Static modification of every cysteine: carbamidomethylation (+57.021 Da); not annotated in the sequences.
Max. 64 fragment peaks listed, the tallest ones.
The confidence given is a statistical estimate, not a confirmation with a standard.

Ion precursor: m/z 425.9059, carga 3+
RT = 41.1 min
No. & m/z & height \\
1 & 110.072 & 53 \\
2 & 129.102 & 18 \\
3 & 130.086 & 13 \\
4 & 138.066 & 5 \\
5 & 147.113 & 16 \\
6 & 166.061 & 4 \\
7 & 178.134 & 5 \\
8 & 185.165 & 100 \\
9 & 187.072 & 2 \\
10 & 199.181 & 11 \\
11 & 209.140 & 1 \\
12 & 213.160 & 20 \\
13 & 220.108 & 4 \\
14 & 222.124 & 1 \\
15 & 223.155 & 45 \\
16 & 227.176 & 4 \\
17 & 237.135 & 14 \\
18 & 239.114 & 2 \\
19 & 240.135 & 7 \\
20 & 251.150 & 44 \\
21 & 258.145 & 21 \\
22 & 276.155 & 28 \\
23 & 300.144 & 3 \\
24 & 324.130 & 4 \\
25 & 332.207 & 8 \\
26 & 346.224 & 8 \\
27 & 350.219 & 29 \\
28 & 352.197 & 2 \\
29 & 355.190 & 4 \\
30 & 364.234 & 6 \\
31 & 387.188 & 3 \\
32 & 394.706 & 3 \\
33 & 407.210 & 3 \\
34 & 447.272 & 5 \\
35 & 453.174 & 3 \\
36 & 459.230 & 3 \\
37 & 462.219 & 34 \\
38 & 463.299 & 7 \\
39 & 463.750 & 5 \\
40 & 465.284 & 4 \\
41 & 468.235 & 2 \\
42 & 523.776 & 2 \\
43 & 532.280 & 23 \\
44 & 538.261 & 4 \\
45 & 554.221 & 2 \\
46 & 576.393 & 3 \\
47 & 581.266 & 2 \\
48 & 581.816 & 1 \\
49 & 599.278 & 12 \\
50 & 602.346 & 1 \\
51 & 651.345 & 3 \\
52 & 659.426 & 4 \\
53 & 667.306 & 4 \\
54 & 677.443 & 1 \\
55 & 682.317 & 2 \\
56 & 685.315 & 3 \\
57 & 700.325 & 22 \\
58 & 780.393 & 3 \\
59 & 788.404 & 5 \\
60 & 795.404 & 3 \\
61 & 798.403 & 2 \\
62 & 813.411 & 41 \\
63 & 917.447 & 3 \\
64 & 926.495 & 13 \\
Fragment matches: 147.113 y1 +K, 276.155 y2 +E, 462.219 y4 +GE, 599.278 y5 +H, 300.144 y5(2+), 700.325 y6 +T, 813.411 y7 +I, 407.210 y7(2+), 926.495 y8 +I, 463.750 y8(2+), 532.280 y9(2+) +H, 355.190 y9(3+), 581.816 y10(2+) +V, 213.160 b2 +LV, 350.219 b3 +H, 463.299 b4 +I, 576.393 b5 +I, 129.102 y1-18, 130.086 y1-17, 258.145 y2-18, 387.188 y3-18, 581.266 y5-18, 682.317 y6-18, 795.404 y7-18, 332.207 b3-18, 659.426 b6-18, 185.165 a2, 187.072 internal GE, 199.181 internal II-28, 209.140 internal VH-28, 223.155 internal HI-28, 227.176 internal II, 237.135 internal VH, 239.114 internal TH, 251.150 internal HI, 324.130 internal HGE, 352.197 internal ITH, 364.234 internal HII, 453.174 internal HGEE, 465.284 internal HIIT, 110.072 immonium H
Putative peptide: LVHIITHGEEK
Assignment confidence: 0.99
Not ruled out: none found
Chemical formula: C57H94N16O17
Theoretical neutral mass: 1274.6983 Da
Intensity explained: 88%
Cleavages seen: 9 of 10
Neutral mass: 1274.696 Da

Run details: Sample organism: Homo sapiens. The data were collected using HCD fragmentation.